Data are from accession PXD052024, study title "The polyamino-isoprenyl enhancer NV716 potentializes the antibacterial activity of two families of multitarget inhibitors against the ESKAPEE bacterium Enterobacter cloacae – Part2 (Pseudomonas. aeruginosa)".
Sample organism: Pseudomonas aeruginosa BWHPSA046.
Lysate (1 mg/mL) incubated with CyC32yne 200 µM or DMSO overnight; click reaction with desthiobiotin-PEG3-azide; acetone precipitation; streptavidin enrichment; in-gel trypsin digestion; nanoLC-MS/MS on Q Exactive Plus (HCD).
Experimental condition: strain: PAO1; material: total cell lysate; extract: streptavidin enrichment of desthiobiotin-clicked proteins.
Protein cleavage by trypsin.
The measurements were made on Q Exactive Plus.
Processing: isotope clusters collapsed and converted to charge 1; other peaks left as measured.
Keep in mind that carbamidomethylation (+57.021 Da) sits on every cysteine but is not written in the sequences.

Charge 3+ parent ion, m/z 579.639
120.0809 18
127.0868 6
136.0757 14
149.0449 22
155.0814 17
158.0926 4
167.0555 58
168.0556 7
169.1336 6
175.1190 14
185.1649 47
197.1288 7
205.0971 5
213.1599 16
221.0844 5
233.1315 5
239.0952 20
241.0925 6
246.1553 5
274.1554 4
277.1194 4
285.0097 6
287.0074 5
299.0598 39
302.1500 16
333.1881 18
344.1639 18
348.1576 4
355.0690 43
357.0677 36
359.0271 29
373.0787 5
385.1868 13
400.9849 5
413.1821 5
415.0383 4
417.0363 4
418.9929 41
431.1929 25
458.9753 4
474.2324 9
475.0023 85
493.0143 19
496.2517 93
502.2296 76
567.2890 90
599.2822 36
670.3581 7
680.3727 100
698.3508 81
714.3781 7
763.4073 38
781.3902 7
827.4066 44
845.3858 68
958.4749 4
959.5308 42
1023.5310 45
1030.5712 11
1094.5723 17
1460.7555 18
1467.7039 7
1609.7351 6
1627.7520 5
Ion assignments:
y1+ +R	175.1190
y2+ +A	246.1553
y3+ +S	333.1881
y4+ +Y	496.2517
y5+ +A	567.2890
y6+ +L	680.3727
y7+ +M(ox)	827.4066
y9+ +PV	1023.5310
y10+ +A	1094.5723
b2+ +LV	213.1599
b7+	714.3781
y1-NH3+	158.0926
y7-CH4SO+	763.4073
y9-CH4SO+	959.5308
y10-CH4SO+	1030.5712
y14-CH4SO+	1460.7555
a2+	185.1649
PGF internal	302.1500
PVM(ox) internal	344.1639
FEA internal	348.1576
PGFE internal	431.1929
PGFEA internal	502.2296
PGFEAP internal	599.2822
imm(F)	120.0809
imm(Y)	136.0757
Best candidate: LVPGFEAPVM(ox)LAYSAR - 99%
Mods: oxidation on M10
Calculated mass: 1735.8967 Da
Matched intensity: 54%
Bonds covered: 10 of 15
Species: Pseudomonas aeruginosa
Order not shown by the fragments: L1-V2, P3-E6, P8-V9